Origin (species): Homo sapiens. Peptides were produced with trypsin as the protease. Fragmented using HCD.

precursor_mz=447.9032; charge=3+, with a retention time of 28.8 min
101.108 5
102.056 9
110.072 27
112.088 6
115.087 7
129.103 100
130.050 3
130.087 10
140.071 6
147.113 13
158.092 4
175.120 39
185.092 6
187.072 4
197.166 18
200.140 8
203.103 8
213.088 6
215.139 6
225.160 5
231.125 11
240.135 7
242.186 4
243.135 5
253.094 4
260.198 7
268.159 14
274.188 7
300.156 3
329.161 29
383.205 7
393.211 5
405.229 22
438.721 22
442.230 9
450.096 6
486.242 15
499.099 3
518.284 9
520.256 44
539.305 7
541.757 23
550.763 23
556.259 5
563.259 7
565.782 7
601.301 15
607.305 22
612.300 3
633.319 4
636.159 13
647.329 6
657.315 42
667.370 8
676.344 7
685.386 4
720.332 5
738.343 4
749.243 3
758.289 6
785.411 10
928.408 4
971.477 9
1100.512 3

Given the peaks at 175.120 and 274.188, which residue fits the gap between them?
Difference 99.068, in line with valine (V) (residue mass 99.068).

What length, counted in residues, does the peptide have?
It contains 11 residues.

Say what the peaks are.
y4 at 520.256, y5 at 657.315, y1 at 175.120, y5(2+) at 329.161, imm. H at 110.072, y9-H2O(2+) at 541.757, y9(2+) at 550.763, y3 at 405.229, y10(2+) at 607.305, y8(2+) at 486.242, y6 at 785.411, prec-NH3(3+) at 442.230, y8 at 971.477, imm. E at 102.056, y2 at 274.188, IE-CO internal at 215.139, imm. R-NH3 at 112.088, y6(2+) at 393.211, b2-NH3 at 225.160, a1 at 101.108, IE internal at 243.135, EG internal at 187.072, b2 at 242.186, y1-NH3 at 158.092, b6 at 685.386, HD internal at 253.094, y9 at 1100.512, IEG internal at 300.156

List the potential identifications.
KIEGEKHDMVR (high)